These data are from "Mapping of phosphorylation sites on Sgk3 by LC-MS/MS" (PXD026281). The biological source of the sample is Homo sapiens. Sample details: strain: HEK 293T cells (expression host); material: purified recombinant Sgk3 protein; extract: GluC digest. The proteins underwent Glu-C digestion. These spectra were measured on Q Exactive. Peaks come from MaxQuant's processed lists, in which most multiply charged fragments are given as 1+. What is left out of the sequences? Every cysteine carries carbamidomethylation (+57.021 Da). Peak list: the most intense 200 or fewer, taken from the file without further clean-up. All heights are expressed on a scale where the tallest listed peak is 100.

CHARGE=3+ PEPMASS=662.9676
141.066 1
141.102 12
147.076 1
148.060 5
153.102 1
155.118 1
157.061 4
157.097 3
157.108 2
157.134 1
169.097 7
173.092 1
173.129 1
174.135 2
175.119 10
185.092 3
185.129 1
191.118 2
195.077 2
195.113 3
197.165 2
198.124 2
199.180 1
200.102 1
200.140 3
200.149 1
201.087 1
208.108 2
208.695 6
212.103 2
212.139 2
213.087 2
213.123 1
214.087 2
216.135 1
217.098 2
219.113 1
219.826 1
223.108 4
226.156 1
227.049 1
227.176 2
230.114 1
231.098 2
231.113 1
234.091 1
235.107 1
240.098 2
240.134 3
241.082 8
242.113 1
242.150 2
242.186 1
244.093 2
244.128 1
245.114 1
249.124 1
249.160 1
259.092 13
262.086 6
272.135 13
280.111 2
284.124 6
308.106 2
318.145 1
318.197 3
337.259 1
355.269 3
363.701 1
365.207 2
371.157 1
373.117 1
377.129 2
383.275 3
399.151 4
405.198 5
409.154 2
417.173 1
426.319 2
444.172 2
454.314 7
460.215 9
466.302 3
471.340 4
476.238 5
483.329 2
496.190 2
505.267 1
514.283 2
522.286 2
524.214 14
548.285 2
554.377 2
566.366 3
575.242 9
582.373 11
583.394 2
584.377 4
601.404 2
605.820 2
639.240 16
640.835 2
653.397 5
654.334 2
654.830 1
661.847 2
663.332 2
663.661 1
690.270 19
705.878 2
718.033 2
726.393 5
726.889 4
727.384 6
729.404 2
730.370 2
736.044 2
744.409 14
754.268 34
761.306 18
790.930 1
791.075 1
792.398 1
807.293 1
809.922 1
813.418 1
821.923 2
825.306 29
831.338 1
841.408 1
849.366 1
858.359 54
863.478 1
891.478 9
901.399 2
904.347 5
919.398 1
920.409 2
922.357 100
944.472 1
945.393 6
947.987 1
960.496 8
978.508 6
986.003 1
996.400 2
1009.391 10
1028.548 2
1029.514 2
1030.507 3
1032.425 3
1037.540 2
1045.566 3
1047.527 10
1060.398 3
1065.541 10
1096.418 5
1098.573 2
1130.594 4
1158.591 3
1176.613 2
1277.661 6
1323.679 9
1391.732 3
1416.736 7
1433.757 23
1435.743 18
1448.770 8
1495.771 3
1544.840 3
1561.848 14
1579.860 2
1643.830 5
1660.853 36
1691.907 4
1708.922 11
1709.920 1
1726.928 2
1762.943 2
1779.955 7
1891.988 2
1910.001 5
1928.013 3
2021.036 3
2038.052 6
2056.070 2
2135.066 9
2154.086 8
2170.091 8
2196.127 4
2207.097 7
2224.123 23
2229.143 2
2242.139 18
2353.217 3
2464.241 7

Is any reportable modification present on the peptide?
Yes, it carries oxidation on M15.

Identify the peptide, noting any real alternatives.
1. KLLQTCFSSPADDSM[+15.9949]DR	0.99

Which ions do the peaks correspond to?
mz,ion
175.119,y1
524.214,y4
639.240,y5
754.268,y6
825.306,y7
922.357,y8
1009.391,y9
1096.418,y10
242.186,b2
355.269,b3
483.329,b4
584.377,b5
744.409,b6
891.478,b7
978.508,b8
1065.541,b9
157.108,y1-H2O
272.135,y2-H2O
460.215,y4-CH4SO
575.242,y5-CH4SO
690.270,y6-CH4SO
761.306,y7-CH4SO
807.293,y7-H2O
858.359,y8-CH4SO
904.347,y8-H2O
945.393,y9-CH4SO
496.190,y9-H2O^2
1032.425,y10-CH4SO
337.259,b3-H2O
466.302,b4-NH3
566.366,b5-H2O
726.393,b6-H2O
727.384,b6-NH3
363.701,b6-H2O^2
960.496,b8-H2O
1047.527,b9-H2O
863.478,a7
1037.540,a9
284.124,internal PAD
371.157,internal SPAD
399.151,internal PADD
409.154,internal TCF

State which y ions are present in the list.
y1, y4, y5, y6, y7, y8, y9 and y10.

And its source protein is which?
Hsp70-binding protein 1 (HSPBP1, Q9NZL4), residues 343 to 359.

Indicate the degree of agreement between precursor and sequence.
The theoretical value, m/z 662.9680, yields a relative error of -0.7 ppm.